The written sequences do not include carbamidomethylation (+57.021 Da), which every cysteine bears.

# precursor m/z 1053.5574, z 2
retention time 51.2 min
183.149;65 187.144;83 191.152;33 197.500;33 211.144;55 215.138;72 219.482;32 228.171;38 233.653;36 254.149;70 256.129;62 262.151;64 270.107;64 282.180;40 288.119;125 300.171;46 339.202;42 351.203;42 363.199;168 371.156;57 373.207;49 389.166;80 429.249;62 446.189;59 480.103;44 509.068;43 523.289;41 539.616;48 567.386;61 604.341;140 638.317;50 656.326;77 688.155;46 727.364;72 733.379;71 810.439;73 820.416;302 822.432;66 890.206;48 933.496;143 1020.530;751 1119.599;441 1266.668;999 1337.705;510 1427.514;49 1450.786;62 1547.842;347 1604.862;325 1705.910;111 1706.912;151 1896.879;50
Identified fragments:
y2 +SR: 262.151
y3 +T: 363.199
y5 +QI: 604.341
y6 +E: 733.379
y7 +S: 820.416
y8 +L: 933.496
y9 +S: 1020.530
y10 +V: 1119.599
y11 +F: 1266.668
y12 +A: 1337.705
y13 +L: 1450.786
y14 +P: 1547.842
y15 +G: 1604.862
y16 +T: 1705.910
b2 +IT: 215.138
b7: 656.326
b3-18: 254.149
b7-18: 638.317
b9-18: 822.432
a2: 187.144
int(PL-28): 183.149
int(PL): 211.144
int(TGP): 256.129
int(TGE-18): 270.107
int(PLA): 282.180
int(TGE): 288.119
int(GPLA): 339.202
int(TGET): 389.166
int(PLAF): 429.249
y16 isotope: 1706.912
Peptide matches:
* ITGETGPLAFVSLSEQITSR - 99%
Modified residues: none | Calculated mass: 2105.1004 Da | Intensity explained: 85% | Source protein: Ribosomal protein L19 (CTHT_0047080, G0S9T3) | Protein positions: 909-928 | Observed mass: 2105.100 Da

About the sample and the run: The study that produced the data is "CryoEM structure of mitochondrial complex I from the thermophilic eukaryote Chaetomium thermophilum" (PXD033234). The analysed material came from Thermochaetoides thermophila. Mitochondrial complex I was purified from the thermophilic fungus Chaetomium thermophilum for a cryo-EM structure study. A single proteomic run checks the protein composition of the purified complex. The sample was digested using trypsin. MS instrument: Orbitrap Fusion Lumos | fragmentation: HCD.